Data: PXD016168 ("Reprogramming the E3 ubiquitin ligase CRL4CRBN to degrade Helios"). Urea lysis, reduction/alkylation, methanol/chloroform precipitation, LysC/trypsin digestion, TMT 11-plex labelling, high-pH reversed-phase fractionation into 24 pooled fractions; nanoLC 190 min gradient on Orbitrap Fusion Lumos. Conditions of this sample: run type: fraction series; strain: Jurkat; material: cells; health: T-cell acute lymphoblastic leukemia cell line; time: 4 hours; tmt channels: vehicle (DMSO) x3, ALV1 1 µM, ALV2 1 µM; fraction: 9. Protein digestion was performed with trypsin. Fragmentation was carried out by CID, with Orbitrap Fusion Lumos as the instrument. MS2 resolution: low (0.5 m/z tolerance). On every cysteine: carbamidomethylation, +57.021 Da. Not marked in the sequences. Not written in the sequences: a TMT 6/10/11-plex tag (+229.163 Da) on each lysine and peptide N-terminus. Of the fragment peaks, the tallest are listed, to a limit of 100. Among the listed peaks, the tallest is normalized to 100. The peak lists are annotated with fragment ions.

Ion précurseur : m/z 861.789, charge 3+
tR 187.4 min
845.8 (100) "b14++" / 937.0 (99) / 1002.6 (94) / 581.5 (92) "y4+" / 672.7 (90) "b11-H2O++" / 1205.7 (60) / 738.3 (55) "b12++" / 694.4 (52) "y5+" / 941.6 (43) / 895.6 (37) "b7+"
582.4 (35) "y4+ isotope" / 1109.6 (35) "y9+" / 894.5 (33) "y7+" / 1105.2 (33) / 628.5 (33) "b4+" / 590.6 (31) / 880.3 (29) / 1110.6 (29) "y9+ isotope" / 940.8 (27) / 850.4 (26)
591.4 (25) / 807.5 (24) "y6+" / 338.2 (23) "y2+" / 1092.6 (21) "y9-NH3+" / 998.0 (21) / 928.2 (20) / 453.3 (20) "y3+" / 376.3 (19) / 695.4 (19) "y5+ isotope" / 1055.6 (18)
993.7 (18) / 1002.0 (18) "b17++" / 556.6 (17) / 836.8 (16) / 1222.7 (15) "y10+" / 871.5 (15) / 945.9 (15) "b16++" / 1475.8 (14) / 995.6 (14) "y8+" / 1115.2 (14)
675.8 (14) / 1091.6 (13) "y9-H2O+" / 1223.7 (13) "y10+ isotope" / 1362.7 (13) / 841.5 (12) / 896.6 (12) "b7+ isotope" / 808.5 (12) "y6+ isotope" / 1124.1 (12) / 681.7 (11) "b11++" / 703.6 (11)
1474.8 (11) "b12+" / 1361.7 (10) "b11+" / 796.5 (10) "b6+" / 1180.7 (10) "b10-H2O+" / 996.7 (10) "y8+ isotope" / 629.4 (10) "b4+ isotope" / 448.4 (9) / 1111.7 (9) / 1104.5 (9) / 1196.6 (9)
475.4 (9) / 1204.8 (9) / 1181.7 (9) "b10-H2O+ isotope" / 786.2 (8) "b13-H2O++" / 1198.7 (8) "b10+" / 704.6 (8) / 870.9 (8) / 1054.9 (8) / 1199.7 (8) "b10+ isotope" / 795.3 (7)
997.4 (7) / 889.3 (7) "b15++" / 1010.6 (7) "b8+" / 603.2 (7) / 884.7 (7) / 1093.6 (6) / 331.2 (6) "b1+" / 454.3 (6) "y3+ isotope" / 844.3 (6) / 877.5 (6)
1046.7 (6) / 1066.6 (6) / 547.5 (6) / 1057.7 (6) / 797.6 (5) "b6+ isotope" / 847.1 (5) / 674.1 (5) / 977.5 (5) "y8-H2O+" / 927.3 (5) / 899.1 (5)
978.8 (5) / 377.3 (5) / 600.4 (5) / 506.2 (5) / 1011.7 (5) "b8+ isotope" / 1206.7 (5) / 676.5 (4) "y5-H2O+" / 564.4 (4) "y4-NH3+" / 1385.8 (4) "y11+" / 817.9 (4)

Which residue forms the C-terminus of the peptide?
R (arginine).

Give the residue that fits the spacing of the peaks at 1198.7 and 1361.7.
Gap: 163.0 | Match: tyrosine (Y) | Residue mass: 163.1

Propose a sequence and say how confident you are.
TPSLPAVDTSYINTSLIQDYR
ID confidence: 0.99
Other possibilities: none